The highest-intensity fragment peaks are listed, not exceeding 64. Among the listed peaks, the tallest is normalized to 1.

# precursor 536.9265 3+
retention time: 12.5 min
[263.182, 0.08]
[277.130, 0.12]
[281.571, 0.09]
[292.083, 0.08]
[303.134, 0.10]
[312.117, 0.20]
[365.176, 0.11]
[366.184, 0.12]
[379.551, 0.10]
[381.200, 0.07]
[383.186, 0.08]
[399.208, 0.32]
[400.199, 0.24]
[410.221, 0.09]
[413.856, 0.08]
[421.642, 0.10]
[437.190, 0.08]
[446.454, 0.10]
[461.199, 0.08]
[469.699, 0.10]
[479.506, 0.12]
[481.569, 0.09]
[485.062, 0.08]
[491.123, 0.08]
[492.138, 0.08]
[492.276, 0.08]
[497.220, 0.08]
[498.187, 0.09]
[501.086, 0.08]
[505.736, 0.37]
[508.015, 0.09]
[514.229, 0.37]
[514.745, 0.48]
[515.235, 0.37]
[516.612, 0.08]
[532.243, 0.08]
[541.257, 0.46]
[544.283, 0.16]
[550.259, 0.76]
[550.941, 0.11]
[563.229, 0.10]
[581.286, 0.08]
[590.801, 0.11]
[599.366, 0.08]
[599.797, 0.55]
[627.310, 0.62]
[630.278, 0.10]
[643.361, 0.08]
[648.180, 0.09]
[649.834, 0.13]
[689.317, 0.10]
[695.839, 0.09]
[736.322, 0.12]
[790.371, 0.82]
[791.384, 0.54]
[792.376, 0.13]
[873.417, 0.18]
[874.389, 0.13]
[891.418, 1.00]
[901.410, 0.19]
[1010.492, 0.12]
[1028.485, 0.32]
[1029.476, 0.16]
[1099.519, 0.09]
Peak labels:
* 399.208 = y3+
* 514.229 = y4+
* 627.310 = y5+
* 790.371 = y6+
* 891.418 = y7+
* 1028.485 = y8+
* 514.745 = y8++
* 1099.519 = y9+
* 550.259 = y9++
* 599.797 = y10++
* 312.117 = b3+
* 581.286 = b6+
* 381.200 = y3-H2O+
* 497.220 = y4-NH3+
* 873.417 = y7-H2O+
* 874.389 = y7-NH3+
* 1010.492 = y8-H2O+
* 505.736 = y8-H2O++
* 541.257 = y9-H2O++
* 590.801 = y10-H2O++
Leading candidate: (-18.01)-EAEVVAHTYLDSHR 0.70
Neutral mass: 1607.758 Da

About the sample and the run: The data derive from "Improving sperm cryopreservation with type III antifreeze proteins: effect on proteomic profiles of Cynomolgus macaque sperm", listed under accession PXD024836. The proteins had been digested by trypsin. Recorded on timsTOF Pro.